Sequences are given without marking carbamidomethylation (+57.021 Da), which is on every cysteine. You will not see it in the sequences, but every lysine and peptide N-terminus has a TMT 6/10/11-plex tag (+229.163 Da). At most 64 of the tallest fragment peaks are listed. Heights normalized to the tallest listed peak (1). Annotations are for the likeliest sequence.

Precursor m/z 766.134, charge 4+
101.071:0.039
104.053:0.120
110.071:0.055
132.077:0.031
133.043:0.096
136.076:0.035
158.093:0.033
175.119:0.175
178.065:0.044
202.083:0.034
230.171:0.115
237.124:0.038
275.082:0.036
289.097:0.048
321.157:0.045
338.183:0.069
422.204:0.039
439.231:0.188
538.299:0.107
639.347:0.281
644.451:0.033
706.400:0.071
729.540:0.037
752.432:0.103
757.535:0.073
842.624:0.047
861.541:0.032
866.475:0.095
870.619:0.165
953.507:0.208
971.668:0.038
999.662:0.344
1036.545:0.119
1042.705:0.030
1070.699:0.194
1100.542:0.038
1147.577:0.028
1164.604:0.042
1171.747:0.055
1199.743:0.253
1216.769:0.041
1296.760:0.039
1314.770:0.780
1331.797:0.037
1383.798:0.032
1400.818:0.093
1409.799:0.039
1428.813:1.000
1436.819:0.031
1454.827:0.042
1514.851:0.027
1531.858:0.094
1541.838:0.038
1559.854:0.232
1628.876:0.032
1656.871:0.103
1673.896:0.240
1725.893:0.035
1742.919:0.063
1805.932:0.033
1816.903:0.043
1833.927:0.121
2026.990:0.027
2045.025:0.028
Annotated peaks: y1 +R 175.119; y2 +Y 338.183; y3 +T 439.231; y4 +V 538.299; y5 +T 639.347; y6 +I 752.432; y7 +N 866.475; y8 +S 953.507; y9 +M[+15.9949] 1100.542; b2 +GK 644.451; b3 +L 757.535; b4 +I 870.619; b5 +E 999.662; b6 +A 1070.699; b7 +E 1199.743; b8 +D 1314.770; b9 +N 1428.813; b10 +M 1559.854; b11 +N 1673.896; b12 +C 1833.927; y1-17 158.093; y2-17 321.157; y3-17 422.204; y9-64 1036.545; y10-64 1164.604; b8-18 1296.760; b9-17(2+) 706.400; b10-18 1541.838; b11-17 1656.871; b12-17 1816.903; b14-64 2045.025; a3 729.540; a4 842.624; a5 971.668; a6 1042.705; a7 1171.747; a9 1400.818; a10 1531.858; a12 1805.932; int. SN 202.083; int. NC 275.082; int. CQ 289.097; immonium Q 101.071; immonium M 104.053; immonium C(cam) 133.043; immonium Y 136.076; cleaved tag 230.171
Likeliest peptide: GKLIEAEDNMNCQM[+15.9949]SNITVTYR, probability 99%
Modified residues: oxidation on M14
Calculated monoisotopic mass: 3060.5084 Da
Matched intensity: 91%
Backbone bonds with an ion: 20 of 21
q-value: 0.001
Source protein: Small nuclear ribonucleoprotein Sm D3 (SNRPD3, P62318)
Protein positions: 30-51
Order taken from the database: G1-K2

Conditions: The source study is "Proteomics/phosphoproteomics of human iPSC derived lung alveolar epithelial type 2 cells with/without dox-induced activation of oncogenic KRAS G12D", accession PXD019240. In terms of species, the sample is from Homo sapiens. Cleaved with trypsin. The measurements were made on Q Exactive HF-X. Fragment peaks have been charge-reduced to 1+ wherever their charge could be determined.